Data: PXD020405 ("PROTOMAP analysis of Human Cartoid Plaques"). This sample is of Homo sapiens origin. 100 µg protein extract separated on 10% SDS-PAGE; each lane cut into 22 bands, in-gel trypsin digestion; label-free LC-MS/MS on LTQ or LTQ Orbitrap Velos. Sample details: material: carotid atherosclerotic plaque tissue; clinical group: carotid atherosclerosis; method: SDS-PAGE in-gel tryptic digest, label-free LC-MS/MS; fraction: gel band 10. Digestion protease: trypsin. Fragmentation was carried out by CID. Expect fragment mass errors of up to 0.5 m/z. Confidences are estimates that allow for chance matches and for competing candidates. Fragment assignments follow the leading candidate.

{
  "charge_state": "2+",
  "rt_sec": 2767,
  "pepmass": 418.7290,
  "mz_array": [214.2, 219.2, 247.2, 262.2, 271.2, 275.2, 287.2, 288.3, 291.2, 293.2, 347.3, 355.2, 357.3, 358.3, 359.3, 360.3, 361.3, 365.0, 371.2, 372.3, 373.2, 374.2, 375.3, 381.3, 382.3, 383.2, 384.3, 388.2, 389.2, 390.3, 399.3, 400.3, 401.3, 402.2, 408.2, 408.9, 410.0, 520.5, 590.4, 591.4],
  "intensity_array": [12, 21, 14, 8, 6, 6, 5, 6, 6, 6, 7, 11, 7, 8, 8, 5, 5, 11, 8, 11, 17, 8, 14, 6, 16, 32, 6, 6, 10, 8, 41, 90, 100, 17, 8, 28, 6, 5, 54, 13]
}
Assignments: y2 262.2, y5 590.4, b2 247.2, a2 219.2, a3 347.3, b3 or y3 375.3, y5 13C 591.4
Candidate: FVQSLDK (confidence 0.75)
Precursor neutral mass: 835.443 Da